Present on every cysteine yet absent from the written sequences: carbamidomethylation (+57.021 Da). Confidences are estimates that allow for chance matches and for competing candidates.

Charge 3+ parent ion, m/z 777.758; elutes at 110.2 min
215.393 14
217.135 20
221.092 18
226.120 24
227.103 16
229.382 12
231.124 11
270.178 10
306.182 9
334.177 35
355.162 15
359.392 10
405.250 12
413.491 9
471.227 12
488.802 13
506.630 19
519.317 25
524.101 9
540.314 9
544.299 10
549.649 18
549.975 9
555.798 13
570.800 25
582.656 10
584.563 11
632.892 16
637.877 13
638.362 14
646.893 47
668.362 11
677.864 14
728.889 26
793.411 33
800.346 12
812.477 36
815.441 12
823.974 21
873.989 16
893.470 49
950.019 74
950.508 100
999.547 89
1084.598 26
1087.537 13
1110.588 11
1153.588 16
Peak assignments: 812.477: y6; 728.889: y11 2+; 793.411: y12 2+ +E; 893.470: y13 2+ +K[Lactyl]; 950.019: y14 2+ +L; 999.547: y15 2+ +V; 1084.598: y17 2+ +GI; 221.092: b2 +YG; 334.177: b3 +I; 638.362: b10 2+; 306.182: a3; 226.120: internal QP; 227.103: internal PE
Possible identities:
1. YGIVLK[Lactyl]EFRPEDQPWLLR (prob. 75%)
Neutral mass: 2330.252 Da

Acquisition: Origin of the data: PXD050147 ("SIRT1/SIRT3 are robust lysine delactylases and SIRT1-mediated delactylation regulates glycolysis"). Material from Homo sapiens was analysed. Conditions of this sample: strain: HepG2; material: cells; health: hepatoblastoma; genotype: SIRT1 knockout; extract: lysine lactylation peptide enrichment (pan anti-Kla). The proteins were cleaved with trypsin. The spectra come from Q Exactive HF, and fragmentation was by HCD.